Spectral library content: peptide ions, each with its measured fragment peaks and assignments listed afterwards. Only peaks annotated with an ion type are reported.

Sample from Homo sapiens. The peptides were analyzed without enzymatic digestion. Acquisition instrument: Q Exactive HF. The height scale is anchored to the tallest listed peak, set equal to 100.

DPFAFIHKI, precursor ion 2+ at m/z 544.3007
x=84.082; height=7; ion=immonium K-NH3
x=86.097; height=17; ion=immonium L/I
x=88.040; height=3; ion=a1+
x=110.072; height=24; ion=immonium H
x=120.081; height=99; ion=immonium F
x=132.102; height=4; ion=y1+
x=185.092; height=81; ion=a2+
x=191.118; height=11; ion=FA-CO internal
x=213.087; height=54; ion=b2+
x=217.134; height=28; ion=PF-CO internal
x=219.113; height=15; ion=FA internal
x=243.170; height=4; ion=y2-NH3+
x=245.128; height=16; ion=PF internal
x=251.151; height=4; ion=IH internal
x=260.197; height=38; ion=y2+
x=266.161; height=52; ion=HK internal
x=316.166; height=6; ion=PFA internal
x=342.145; height=10; ion=b3-H2O+
x=360.155; height=39; ion=b3+
x=366.181; height=5; ion=FAF internal
x=379.245; height=6; ion=y3-H2O+
x=397.255; height=51; ion=y3+
x=398.219; height=16; ion=FIH internal
x=431.193; height=34; ion=b4+
x=438.262; height=13; ion=y7++
x=469.254; height=21; ion=AFIH internal
x=510.340; height=17; ion=y4+
x=526.314; height=12; ion=FIHK internal
x=578.262; height=7; ion=b5+
x=657.408; height=54; ion=y5+
x=691.339; height=6; ion=b6+
x=728.445; height=92; ion=y6+
x=875.512; height=72; ion=y7+
x=972.565; height=100; ion=y8+
x=1087.594; height=29; ion=p+
How sure: 99%

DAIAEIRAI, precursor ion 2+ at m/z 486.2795
x=86.097; height=100; ion=immonium L/I
x=132.102; height=7; ion=y1+
x=159.077; height=14; ion=a2+
x=185.128; height=5; ion=y2-H2O+
x=187.072; height=11; ion=b2+
x=272.160; height=1; ion=a3+
x=300.155; height=8; ion=b3+
x=359.240; height=8; ion=y3+
x=371.192; height=2; ion=b4+
x=470.270; height=2; ion=AEIR internal
x=472.323; height=24; ion=y4+
x=601.368; height=30; ion=y5+
x=672.403; height=96; ion=y6+
x=785.487; height=8; ion=y7+
How sure: 99%

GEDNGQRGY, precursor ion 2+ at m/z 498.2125
x=84.045; height=11; ion=immonium E-H2O
x=87.056; height=4; ion=immonium N
x=102.055; height=16; ion=immonium E
x=136.076; height=17; ion=immonium Y
x=159.076; height=81; ion=a2+
x=182.081; height=15; ion=y1+
x=187.071; height=74; ion=b2+
x=202.082; height=2; ion=DN-CO internal
x=230.077; height=6; ion=DN internal
x=239.102; height=11; ion=y2+
x=284.088; height=6; ion=b3-H2O+
x=302.098; height=14; ion=b3+
x=395.203; height=23; ion=y3+
x=398.130; height=3; ion=b4-H2O+
x=473.162; height=2; ion=b5+
x=489.206; height=2; ion=p-H2O++
x=506.236; height=7; ion=y4-NH3+
x=523.260; height=22; ion=y4+
x=563.255; height=3; ion=y5-NH3+
x=580.283; height=100; ion=y5+
x=677.298; height=10; ion=y6-NH3+
x=694.325; height=67; ion=y6+
x=757.314; height=2; ion=b7+
x=791.346; height=4; ion=y7-H2O+
x=792.328; height=33; ion=y7-NH3+
x=809.352; height=88; ion=y7+
x=814.339; height=3; ion=b8+
How sure: 99%

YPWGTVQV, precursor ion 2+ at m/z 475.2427
x=70.066; height=7; ion=immonium P
x=72.082; height=100; ion=immonium V
x=84.045; height=57; ion=immonium Q-NH3
x=101.071; height=61; ion=immonium Q
x=118.087; height=67; ion=y1+
x=136.076; height=3; ion=immonium Y
x=159.092; height=6; ion=immonium W
x=228.135; height=25; ion=y2-H2O+
x=229.118; height=49; ion=y2-NH3+
x=233.128; height=7; ion=a2+
x=246.145; height=4; ion=y2+
x=256.144; height=7; ion=PW-CO internal
x=261.123; height=8; ion=b2+
x=284.139; height=12; ion=PW internal
x=341.161; height=12; ion=PWG internal
x=345.157; height=2; ion=WGT internal
x=442.208; height=12; ion=PWGT internal
x=447.204; height=8; ion=b3+
x=504.222; height=5; ion=b4+
x=541.275; height=9; ion=PWGTV internal
x=577.279; height=5; ion=a5+
x=587.260; height=31; ion=b5-H2O+
x=605.273; height=30; ion=b5+
x=676.344; height=16; ion=a6+
x=686.329; height=19; ion=b6-H2O+
x=704.337; height=18; ion=b6+
x=832.400; height=5; ion=b7+
How sure: 99%

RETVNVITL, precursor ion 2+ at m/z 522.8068
x=74.061; height=16; ion=immonium T
x=86.097; height=77; ion=immonium L/I
x=87.056; height=1; ion=immonium N
x=102.056; height=6; ion=immonium E
x=132.102; height=19; ion=y1+
x=203.103; height=2; ion=ET-CO internal
x=215.139; height=17; ion=y2-H2O+
x=231.098; height=2; ion=ET internal
x=233.150; height=47; ion=y2+
x=300.659; height=4; ion=b5++
x=387.200; height=3; ion=b3+
x=486.268; height=8; ion=b4+
x=600.310; height=49; ion=b5+
x=671.384; height=34; ion=a6+
x=699.379; height=100; ion=b6+
x=784.466; height=40; ion=a7+
x=812.466; height=57; ion=b7+
x=913.510; height=9; ion=b8+
How sure: 99%